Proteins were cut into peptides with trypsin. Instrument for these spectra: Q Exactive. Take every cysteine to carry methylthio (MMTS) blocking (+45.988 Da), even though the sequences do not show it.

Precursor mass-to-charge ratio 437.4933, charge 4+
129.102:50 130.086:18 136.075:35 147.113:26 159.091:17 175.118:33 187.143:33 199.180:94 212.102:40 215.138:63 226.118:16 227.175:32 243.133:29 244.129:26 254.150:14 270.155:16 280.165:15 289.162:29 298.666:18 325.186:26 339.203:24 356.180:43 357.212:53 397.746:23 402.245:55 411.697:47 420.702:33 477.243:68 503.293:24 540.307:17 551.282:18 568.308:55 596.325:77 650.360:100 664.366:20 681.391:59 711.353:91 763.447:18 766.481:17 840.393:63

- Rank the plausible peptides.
  1) DKIPNLLLEDGHLNR | 0.99

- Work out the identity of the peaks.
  {"175.118": "y1", "289.162": "y2", "402.245": "y3", "270.155": "y4^2+", "596.325": "y5", "298.666": "y5^2+", "711.353": "y6", "356.180": "y6^2+", "840.393": "y7", "420.702": "y7^2+", "477.243": "y8^2+", "244.129": "b2", "357.212": "b3", "568.308": "b5", "681.391": "b6", "397.746": "b7^2+", "411.697": "y7-H2O^2+", "226.118": "b2-H2O", "339.203": "b3-H2O", "551.282": "b5-NH3", "664.366": "b6-NH3", "199.180": "int(LL-CO)", "212.102": "int(PN)", "215.138": "int(LE-CO)", "227.175": "int(LL)", "243.133": "int(LE)", "325.186": "int(IPN)"}